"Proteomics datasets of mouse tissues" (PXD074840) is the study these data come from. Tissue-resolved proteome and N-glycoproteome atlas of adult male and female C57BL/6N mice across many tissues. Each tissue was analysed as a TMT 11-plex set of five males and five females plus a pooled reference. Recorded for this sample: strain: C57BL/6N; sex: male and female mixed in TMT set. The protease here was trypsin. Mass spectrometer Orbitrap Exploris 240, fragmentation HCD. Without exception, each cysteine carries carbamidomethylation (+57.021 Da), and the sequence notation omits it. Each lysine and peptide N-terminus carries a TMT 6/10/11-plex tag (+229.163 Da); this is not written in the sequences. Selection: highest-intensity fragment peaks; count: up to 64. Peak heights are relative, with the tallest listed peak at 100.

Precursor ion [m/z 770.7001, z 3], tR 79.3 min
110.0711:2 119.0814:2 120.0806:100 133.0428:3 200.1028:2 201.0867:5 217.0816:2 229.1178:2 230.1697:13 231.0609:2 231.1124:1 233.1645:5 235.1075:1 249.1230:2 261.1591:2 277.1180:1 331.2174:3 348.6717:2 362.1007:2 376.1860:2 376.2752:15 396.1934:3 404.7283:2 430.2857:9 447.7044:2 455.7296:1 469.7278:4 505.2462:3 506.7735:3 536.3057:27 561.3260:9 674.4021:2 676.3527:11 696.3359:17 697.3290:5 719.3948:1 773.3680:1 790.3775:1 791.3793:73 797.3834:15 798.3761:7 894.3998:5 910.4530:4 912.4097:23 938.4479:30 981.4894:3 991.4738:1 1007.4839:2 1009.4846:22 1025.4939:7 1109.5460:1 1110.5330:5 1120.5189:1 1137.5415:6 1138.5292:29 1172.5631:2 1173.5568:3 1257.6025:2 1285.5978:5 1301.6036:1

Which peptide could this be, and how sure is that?
TVMDDFAQ(+0.98)FLDTCCK
Match probability: 0.99
Lower-ranked matches: nothing close

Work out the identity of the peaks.
120.0806 -> imm F | 133.0428 -> imm C(cam) | 201.0867 -> int. AQ(+0.98) | 217.0816 -> int. DT | 229.1178 -> int. LD | 230.1697 -> whole tag | 231.0609 -> int. DD | 233.1645 -> int. FL-CO | 249.1230 -> int. Q(+0.98)F-CO | 261.1591 -> int. FL | 277.1180 -> int. Q(+0.98)F | 331.2174 -> b1 | 348.6717 -> y3++ | 362.1007 -> int. MDD | 376.1860 -> int. FLD | 376.2752 -> y1 | 430.2857 -> b2 | 447.7044 -> y5-H2O++ | 536.3057 -> y2 | 561.3260 -> b3 | 676.3527 -> b4 | 696.3359 -> y3 | 773.3680 -> b5-H2O | 791.3793 -> b5 | 797.3834 -> y4 | 894.3998 -> y5-H2O | 910.4530 -> a6 | 912.4097 -> y5 | 938.4479 -> b6 | 981.4894 -> a7 | 991.4738 -> b7-H2O | 1007.4839 -> y6-H2O | 1009.4846 -> b7 | 1025.4939 -> y6 | 1110.5330 -> a8 | 1120.5189 -> b8-H2O | 1138.5292 -> b8 | 1172.5631 -> y7 | 1173.5568 -> y7 isotope | 1257.6025 -> a9 | 1285.5978 -> b9 | 1301.6036 -> y8

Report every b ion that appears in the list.
b1, b2, b3, b4, b5, b6, b7, b8 and b9.

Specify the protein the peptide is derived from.
Albumin (Alb, P07724), residues 570 to 584.

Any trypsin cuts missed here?
None were missed.

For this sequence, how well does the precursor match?
The error is 0.0 ppm, given a calculated m/z of 770.7001.